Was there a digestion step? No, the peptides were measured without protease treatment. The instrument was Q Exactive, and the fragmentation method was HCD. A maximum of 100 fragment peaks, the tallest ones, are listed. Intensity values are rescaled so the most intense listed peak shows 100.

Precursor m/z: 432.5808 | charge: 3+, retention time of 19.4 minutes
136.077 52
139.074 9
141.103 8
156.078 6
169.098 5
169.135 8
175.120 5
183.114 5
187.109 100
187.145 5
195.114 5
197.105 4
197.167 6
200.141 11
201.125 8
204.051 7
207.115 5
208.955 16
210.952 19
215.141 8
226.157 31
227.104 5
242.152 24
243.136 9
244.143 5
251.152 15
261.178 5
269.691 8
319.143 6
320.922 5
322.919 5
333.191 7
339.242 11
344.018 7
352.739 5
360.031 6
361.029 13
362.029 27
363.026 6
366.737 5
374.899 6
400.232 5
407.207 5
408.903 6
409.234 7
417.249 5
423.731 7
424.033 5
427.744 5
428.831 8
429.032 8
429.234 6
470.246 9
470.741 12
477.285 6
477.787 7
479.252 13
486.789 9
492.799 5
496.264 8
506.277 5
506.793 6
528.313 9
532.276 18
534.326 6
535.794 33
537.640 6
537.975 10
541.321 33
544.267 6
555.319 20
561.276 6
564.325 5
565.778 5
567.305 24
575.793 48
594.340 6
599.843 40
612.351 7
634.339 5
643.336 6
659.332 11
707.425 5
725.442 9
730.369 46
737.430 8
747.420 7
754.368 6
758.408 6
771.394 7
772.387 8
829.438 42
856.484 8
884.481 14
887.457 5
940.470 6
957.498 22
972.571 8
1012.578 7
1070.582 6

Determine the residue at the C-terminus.
Alanine (A)

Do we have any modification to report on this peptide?
Nope.

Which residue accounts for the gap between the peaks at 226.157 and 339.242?
Gap of 113.085 observed, consistent with residue mass 113.084 for leucine or isoleucine (L/I).

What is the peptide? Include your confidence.
PKIQVYSRHPA
Reliability: high

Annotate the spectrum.
- Imm-Y, 136.077
- y2-H2O, 169.098
- y2, 187.109
- b2, 226.157
- int IQ, 242.152
- int SR, 244.143
- b3, 339.242
- y10^3, 400.232
- int YSR, 407.207
- y8-H2O^2, 470.246
- y8-NH3^2, 470.741
- b8-H2O^2, 477.787
- y8^2, 479.252
- b8^2, 486.789
- int VYSR, 506.277
- y9^2, 535.794
- int YSRH, 544.267
- b9^2, 555.319
- y5, 567.305
- y10^2, 599.843
- y6, 730.369
- y7, 829.438
- y8-NH3, 940.470
- y8, 957.498
- b8, 972.571
- y9, 1070.582